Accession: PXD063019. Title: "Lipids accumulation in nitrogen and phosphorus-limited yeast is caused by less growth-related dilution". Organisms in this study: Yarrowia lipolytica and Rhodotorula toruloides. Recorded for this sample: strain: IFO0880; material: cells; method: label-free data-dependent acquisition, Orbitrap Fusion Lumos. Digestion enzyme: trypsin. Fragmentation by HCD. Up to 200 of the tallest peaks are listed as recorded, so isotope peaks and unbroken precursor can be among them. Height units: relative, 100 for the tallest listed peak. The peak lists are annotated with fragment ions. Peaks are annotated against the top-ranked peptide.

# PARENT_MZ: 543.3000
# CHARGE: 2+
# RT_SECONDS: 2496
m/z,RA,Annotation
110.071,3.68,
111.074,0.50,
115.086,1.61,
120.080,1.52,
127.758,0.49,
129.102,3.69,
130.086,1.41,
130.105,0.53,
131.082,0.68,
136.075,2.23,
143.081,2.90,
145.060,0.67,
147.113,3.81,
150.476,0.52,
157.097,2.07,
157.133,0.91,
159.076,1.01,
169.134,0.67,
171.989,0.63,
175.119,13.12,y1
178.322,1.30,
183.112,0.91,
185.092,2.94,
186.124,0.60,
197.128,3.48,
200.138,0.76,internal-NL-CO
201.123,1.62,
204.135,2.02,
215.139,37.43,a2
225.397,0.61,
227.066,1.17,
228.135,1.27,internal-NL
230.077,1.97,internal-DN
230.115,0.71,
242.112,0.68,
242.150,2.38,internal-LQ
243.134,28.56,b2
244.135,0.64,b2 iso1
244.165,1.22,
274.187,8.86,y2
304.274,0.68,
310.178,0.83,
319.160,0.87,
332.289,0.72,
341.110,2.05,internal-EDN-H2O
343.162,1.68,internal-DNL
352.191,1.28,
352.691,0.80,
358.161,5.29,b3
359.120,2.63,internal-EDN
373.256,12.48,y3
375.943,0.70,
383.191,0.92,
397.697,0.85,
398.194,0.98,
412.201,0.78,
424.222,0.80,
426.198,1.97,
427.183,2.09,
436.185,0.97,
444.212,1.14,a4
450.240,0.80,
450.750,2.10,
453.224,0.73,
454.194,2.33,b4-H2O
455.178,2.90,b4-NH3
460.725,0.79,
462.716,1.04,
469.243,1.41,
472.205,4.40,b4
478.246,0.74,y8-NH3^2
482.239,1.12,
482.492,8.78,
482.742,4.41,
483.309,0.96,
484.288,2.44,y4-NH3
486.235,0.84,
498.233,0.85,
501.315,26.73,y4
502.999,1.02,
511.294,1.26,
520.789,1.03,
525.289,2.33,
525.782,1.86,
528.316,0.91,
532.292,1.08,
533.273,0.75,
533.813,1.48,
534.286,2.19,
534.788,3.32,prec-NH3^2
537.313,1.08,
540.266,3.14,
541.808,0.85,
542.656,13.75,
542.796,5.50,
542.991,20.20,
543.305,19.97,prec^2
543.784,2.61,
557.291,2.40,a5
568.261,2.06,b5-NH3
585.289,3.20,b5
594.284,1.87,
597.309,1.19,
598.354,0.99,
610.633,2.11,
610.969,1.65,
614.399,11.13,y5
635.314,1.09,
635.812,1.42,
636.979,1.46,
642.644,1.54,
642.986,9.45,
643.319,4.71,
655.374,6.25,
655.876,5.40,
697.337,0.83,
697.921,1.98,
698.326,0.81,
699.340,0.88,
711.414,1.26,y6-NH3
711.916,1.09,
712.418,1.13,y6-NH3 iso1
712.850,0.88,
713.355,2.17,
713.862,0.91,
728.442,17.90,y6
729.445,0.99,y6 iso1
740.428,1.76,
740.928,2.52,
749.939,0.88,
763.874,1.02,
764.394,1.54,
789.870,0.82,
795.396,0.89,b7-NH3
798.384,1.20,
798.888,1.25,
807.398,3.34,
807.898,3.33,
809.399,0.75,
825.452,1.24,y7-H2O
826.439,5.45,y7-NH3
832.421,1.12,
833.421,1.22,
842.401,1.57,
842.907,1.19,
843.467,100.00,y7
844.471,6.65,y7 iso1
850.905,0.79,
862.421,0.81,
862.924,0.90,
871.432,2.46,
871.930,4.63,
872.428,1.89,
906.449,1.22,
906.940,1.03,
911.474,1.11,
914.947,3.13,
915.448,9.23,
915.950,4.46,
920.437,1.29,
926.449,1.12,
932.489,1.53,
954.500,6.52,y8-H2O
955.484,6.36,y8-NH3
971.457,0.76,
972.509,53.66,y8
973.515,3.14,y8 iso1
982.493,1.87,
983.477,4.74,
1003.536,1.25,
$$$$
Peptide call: IEDNLQVVR
Est. probability: 0.99
Modifications: none | Calculated mass: 1084.5877 Da | Cleavages seen: 8 of 8 | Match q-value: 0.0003 | Measured neutral mass: 1084.585 Da